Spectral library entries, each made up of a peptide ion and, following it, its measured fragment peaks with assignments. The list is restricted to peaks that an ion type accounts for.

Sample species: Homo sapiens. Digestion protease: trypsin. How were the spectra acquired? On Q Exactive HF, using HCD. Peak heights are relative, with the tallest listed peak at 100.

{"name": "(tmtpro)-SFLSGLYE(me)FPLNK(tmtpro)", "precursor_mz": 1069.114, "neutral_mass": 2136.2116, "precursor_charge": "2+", "mz_array": [120.081,136.076,305.215,325.187,364.252,392.247,451.321,511.322,521.306,539.316,565.364,624.405,652.400,678.449,739.432,758.474,775.501,778.444,796.454,881.544,909.538,922.570,1044.610,1065.628,1072.602,1187.667,1215.660,1228.689,1334.735,1362.729,1485.831], "intensity_array": [4.90,4.96,25.27,4.74,4.36,30.73,38.26,8.02,6.31,30.76,34.97,10.65,34.01,6.65,21.68,4.97,100.00,5.72,33.61,16.92,46.85,26.35,7.89,9.52,40.60,3.91,36.20,10.40,7.17,19.66,4.00], "label": ["immonium F","immonium Y","whole tag","int PLN","a1","b1","y1","a2","b2-H2O","b2","y2","a3","b3","y3","b4","y4-NH3","y4","b5-H2O","b5","a6","b6","y5","a7","y6","b7","a8","b8","y7","a9","b9","y10"]}
Probability: 90%

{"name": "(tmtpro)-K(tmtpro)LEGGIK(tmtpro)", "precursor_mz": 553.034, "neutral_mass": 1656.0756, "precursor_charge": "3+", "mz_array": [305.215,369.262,451.320,490.327,547.347,564.405,678.448,807.491,920.577,1093.685], "intensity_array": [44.28,35.57,100.00,18.35,38.69,33.27,51.30,38.55,51.44,16.87], "label": ["whole tag","b1 2+","y1","b3 2+","b5 2+","y2","y4","y5","y6","b5"]}
Probability: 98%